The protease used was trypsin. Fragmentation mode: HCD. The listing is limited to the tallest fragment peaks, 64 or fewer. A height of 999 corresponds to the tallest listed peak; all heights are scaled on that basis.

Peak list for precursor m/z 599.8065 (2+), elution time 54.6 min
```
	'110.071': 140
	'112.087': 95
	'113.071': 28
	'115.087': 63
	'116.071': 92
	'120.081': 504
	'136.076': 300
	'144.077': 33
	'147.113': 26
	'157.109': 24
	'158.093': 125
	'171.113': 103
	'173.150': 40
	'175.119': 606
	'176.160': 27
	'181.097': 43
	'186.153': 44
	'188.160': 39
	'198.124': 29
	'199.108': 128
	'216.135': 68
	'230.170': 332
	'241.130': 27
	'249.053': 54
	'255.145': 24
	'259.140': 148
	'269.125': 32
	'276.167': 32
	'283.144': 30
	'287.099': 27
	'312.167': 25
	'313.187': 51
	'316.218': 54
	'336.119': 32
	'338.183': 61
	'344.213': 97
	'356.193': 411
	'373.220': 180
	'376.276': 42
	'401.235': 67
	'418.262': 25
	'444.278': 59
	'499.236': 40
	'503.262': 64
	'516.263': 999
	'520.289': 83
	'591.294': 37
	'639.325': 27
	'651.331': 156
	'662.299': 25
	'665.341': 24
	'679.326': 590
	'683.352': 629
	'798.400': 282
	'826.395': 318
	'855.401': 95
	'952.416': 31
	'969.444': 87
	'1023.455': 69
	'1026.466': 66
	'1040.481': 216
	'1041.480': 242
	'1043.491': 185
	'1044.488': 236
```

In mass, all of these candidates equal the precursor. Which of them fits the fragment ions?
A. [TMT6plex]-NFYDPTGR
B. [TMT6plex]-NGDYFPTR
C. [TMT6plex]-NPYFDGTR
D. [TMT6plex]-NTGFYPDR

Answer: B, [TMT6plex]-NGDYFPTR. Ion types: b and y; matched: 3 for A, 11 for B, 4 for C and 3 for D.

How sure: 99%
Fragment ions: 175.119: y1+, 276.167: y2+, 373.220: y3+, 520.289: y4+, 683.352: y5+, 855.401: y7+, 344.213: b1+, 401.235: b2+, 516.263: b3+, 679.326: b4+, 826.395: b5+, 157.109: y1-H2O+, 158.093: y1-NH3+, 259.140: y2-NH3+, 356.193: y3-NH3+, 503.262: y4-NH3+, 665.341: y5-H2O+, 499.236: b3-NH3+, 662.299: b4-NH3+, 316.218: a1+, 651.331: a4+, 798.400: a5+, 591.294: precursor-NH3++, 171.113: PT-CO internal, 181.097: PT-H2O internal, 199.108: PT internal, 336.119: GDY internal, 112.087: immonium R-NH3, 120.081: immonium F, 136.076: immonium Y, 230.170: whole tag